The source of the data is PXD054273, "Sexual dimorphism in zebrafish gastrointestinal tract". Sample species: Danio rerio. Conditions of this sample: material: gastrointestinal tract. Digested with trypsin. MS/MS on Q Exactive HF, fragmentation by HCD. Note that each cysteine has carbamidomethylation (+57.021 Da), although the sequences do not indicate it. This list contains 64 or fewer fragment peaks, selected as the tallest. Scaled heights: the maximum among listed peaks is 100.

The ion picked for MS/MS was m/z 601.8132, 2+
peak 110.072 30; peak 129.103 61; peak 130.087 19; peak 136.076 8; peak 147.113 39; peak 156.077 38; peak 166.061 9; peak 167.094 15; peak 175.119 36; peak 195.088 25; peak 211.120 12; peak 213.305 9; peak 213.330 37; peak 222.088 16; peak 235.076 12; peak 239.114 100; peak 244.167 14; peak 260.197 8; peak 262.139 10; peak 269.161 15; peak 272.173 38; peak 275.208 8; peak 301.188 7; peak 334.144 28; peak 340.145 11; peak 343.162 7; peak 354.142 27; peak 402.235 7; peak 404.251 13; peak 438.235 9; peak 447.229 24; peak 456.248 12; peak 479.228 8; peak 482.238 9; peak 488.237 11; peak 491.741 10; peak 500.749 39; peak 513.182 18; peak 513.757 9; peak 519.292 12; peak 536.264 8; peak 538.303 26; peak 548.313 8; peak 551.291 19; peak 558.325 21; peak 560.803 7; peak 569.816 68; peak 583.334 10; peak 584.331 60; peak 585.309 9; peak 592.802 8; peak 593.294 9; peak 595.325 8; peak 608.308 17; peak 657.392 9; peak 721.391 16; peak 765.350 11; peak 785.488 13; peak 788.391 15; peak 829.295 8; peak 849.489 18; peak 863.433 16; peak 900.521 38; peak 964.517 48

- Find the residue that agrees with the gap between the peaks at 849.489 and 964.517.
  The peaks are 115.028 apart, matching aspartate (D) with residue mass 115.027.

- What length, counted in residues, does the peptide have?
  10 residues in total.

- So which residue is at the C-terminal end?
  That is lysine (K).

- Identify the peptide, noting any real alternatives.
  * THDKITNM[Oxidation]VK: 99%

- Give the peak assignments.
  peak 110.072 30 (Imm-H); peak 129.103 61 (y1-H2O); peak 130.087 19 (y1-NH3); peak 136.076 8 (unknown); peak 147.113 39 (y1); peak 156.077 38 (unknown); peak 166.061 9 (unknown); peak 167.094 15 (unknown); peak 175.119 36 (unknown); peak 195.088 25 (unknown); peak 211.120 12 (a2); peak 213.305 9 (unknown); peak 213.330 37 (unknown); peak 222.088 16 (unknown); peak 235.076 12 (unknown); peak 239.114 100 (b2); peak 244.167 14 (unknown); peak 260.197 8 (unknown); peak 262.139 10 (unknown); peak 269.161 15 (unknown); peak 272.173 38 (unknown); peak 275.208 8 (unknown); peak 301.188 7 (unknown); peak 334.144 28 (unknown); peak 340.145 11 (unknown); peak 343.162 7 (unknown); peak 354.142 27 (b3); peak 402.235 7 (unknown); peak 404.251 13 (unknown); peak 438.235 9 (unknown); peak 447.229 24 (unknown); peak 456.248 12 (unknown); peak 479.228 8 (b8²⁺); peak 482.238 9 (b4); peak 488.237 11 (unknown); peak 491.741 10 (unknown); peak 500.749 39 (unknown); peak 513.182 18 (unknown); peak 513.757 9 (unknown); peak 519.292 12 (y9-CH4SO²⁺); peak 536.264 8 (unknown); peak 538.303 26 (unknown); peak 548.313 8 (unknown); peak 551.291 19 (y9²⁺); peak 558.325 21 (unknown); peak 560.803 7 (unknown); peak 569.816 68 (parent-CH4SO²⁺); peak 583.334 10 (unknown); peak 584.331 60 (unknown); peak 585.309 9 (unknown); peak 592.802 8 (unknown); peak 593.294 9 (unknown); peak 595.325 8 (b5); peak 608.308 17 (y5); peak 657.392 9 (y6-CH4SO); peak 721.391 16 (y6); peak 765.350 11 (unknown); peak 785.488 13 (y7-CH4SO); peak 788.391 15 (unknown); peak 829.295 8 (unknown); peak 849.489 18 (y7); peak 863.433 16 (unknown); peak 900.521 38 (y8-CH4SO); peak 964.517 48 (y8)

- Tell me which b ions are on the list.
  b2, b3, b4, b5 and b8.

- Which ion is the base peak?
  The peak at m/z 239.114 belongs to b2, i.e. the first 2 residues (TH), charge 1+.

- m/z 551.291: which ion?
  m/z 551.291: y9²⁺, the last 9 residues (HDKITNMVK), charge 2+.

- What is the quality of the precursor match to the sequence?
  The deviation from the calculated m/z of 601.8135 is -0.5 ppm.